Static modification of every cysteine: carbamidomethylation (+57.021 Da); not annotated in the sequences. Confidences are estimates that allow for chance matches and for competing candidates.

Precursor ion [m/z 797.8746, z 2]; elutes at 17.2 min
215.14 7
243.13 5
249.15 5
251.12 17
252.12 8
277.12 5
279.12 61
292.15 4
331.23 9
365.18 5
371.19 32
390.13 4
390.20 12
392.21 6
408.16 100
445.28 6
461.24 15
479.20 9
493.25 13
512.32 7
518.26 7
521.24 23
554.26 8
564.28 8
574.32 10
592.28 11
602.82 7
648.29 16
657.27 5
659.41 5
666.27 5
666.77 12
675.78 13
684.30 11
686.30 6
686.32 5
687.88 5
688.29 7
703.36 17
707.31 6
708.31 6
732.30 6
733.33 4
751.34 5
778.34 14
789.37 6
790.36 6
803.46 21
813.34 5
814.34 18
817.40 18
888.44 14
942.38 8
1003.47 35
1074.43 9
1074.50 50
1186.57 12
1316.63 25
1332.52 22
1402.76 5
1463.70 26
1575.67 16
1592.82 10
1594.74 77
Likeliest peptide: MFEIADANEENALK (prob. 99%)
Mods: none | Intensity explained: 64% | From protein: DNA topoisomerase 2 (TOP2, P06786) | Protein positions: 400-413 | Protein's organism: Saccharomyces cerevisiae | Measured neutral mass: 1593.735 Da | Order not fixed by the main ion series: A12-K14
Assigned peaks:
408.16,b3
1594.74,precursor
279.12,b2
1074.50,y10
1003.47,y9
371.19,IADA internal
1463.70,y13
1316.63,y12
521.24,b4
817.40,y7
251.12,a2
703.36,y6
461.24,FEIA internal
778.34,b7
888.44,y8
493.25,a4
592.28,b5
574.32,y5
331.23,y3
564.28,a5
215.14,EI-CO internal
445.28,y4
707.31,b6
277.12,FE internal
243.13,EI internal

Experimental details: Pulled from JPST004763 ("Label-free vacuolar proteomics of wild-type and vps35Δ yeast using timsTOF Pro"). The sample was sourced from Saccharomyces cerevisiae. The sample: strain: BY4741; material: isolated vacuoles; genotype: vps35 deletion; time: stationary phase. Proteins were proteolysed with trypsin. Instrument: timsTOF Pro.